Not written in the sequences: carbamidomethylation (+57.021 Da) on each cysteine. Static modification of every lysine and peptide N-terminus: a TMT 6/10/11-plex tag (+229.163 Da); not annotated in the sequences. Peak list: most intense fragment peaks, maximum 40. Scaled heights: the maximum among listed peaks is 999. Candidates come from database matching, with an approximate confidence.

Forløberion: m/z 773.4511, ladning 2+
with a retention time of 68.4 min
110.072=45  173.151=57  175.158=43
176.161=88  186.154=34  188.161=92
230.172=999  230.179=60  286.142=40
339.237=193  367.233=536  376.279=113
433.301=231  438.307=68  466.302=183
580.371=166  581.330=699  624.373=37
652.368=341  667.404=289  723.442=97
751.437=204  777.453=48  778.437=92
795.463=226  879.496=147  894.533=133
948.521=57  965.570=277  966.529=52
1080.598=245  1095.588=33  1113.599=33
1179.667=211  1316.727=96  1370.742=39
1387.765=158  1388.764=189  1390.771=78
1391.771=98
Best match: HVDAVQSFGK
Match confidence: 0.99
Share of listed intensity explained: 85%
Backbone bonds with an ion: 9 of 9
From protein: Cysteine desulfurase IscS (iscS, B8FQR1)
Position in protein: 174-183
Protein's organism: Desulfitobacterium hafniense
Precursor neutral mass: 1544.888 Da
Peptide ends: one end was not made by the enzyme
Order not fixed by the main ion series: none
Annotation: [(376.279, "y1"), (433.301, "y2"), (580.371, "y3"), (667.404, "y4"), (795.463, "y5"), (894.533, "y6"), (965.570, "y7"), (1080.598, "y8"), (1179.667, "y9"), (367.233, "b1"), (466.302, "b2"), (581.330, "b3"), (652.368, "b4"), (751.437, "b5"), (879.496, "b6"), (966.529, "b7"), (1113.599, "b8"), (777.453, "y5-H2O"), (778.437, "y5-NH3"), (948.521, "b7-H2O"), (1095.588, "b8-H2O"), (339.237, "a1"), (438.307, "a2"), (624.373, "a4"), (723.442, "a5"), (286.142, "int(VDA)"), (110.072, "Imm-H"), (230.172, "whole tag")]

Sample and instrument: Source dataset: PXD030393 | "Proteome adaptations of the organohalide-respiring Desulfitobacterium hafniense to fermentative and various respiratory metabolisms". Source species: Desulfitobacterium hafniense DCB-2. Digestion: trypsin. Mass spectrometer Orbitrap Fusion Lumos, fragmentation HCD.